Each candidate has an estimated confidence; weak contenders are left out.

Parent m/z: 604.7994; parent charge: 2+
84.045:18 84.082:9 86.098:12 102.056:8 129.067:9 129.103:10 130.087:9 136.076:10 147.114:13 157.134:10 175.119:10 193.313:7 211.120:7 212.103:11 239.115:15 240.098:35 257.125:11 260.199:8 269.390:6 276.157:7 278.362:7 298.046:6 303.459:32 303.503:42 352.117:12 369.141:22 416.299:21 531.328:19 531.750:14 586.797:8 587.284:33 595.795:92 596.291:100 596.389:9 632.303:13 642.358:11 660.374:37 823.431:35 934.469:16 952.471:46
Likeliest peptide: QQEYEDRLK (prob. 99%)
Modified residues: none | Calculated mass: 1207.5833 Da | Share of listed intensity explained: 71% | Bonds covered: 7 of 8 | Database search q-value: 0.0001 | Measured neutral mass: 1207.584 Da
Interpreted peaks: y(1) at 147.114, y(2) at 260.199, y(3) at 416.299, y(4) at 531.328, y(5) at 660.374, y(6) at 823.431, y(7) at 952.471, b(2) at 257.125, b(8) 2+ at 531.750, y(1)-H2O at 129.103, y(1)-NH3 at 130.087, y(5)-H2O at 642.358, y(7)-H2O at 934.469, b(2)-H2O at 239.115, b(2)-NH3 at 240.098, b(3)-NH3 at 369.141, parent-H2O 2+ at 595.795, parent-NH3 2+ at 596.291, imm(E-H2O) at 84.045, imm(K-NH3) at 84.082, imm(L/I) at 86.098, imm(E) at 102.056, imm(Y) at 136.076

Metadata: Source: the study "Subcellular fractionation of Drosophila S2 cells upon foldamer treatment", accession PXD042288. The sample was prepared from Drosophila melanogaster. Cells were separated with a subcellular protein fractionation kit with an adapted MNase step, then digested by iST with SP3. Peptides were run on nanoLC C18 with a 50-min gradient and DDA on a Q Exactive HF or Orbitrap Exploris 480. Experimental condition: material: cultured cells; medium: Schneider's Drosophila medium; time: 48 h. Digested with trypsin. Instrument: Q Exactive HF; fragmentation: HCD.